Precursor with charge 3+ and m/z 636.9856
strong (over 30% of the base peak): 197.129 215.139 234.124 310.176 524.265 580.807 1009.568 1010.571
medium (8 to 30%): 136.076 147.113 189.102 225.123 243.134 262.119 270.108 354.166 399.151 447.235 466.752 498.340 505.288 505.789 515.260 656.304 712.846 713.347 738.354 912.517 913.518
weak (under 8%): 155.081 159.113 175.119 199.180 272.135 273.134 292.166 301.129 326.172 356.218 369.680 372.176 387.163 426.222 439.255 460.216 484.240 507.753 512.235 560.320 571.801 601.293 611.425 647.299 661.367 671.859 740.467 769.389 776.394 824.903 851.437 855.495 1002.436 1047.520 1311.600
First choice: ELELLC(+47.98)LDRDTLHYK
Estimated confidence: highly likely, 90%
PTMs: trioxidation on C6
Precursor neutral mass: 1907.935 Da
Order not fixed by the main ion series: E1-L2
Matched peaks: imm. Y = 136.076; y1 = 147.113; a2 = 215.139; b2-18 = 225.123; b2 = 243.134; int. DR = 272.135; int. HY-28 = 273.134; y2-18 = 292.166; int. HY = 301.129; y2 = 310.176; b3-18 = 354.166; int. LEL = 356.218; b3 = 372.176; int. DRD = 387.163; y3 = 447.235; y7^2+ = 466.752; y8-18^2+ = 515.260; y8^2+ = 524.265; y4 = 560.320; y9-18^2+ = 571.801; y9^2+ = 580.807; y10-18^2+ = 647.299; y10^2+ = 656.304; y5 = 661.367; y11^2+ = 712.846; y11^2+ isotope = 713.347; y12^2+ = 769.389; y6 = 776.394; y13-18^2+ = 824.903; y8 = 1047.520; y10 = 1311.600

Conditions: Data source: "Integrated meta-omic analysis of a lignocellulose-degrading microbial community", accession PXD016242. Sample conditions: organism: SEM1b microbial consortium (Ruminiclostridium thermocellum, Coprothermobacter proteolyticus, Methanothermobacter thermautotrophicus and others); material: cells from culture; medium: spruce cellulose medium; time: 38 h. The proteins were cleaved with trypsin. MS2 spectra: HCD, acquired on Q Exactive.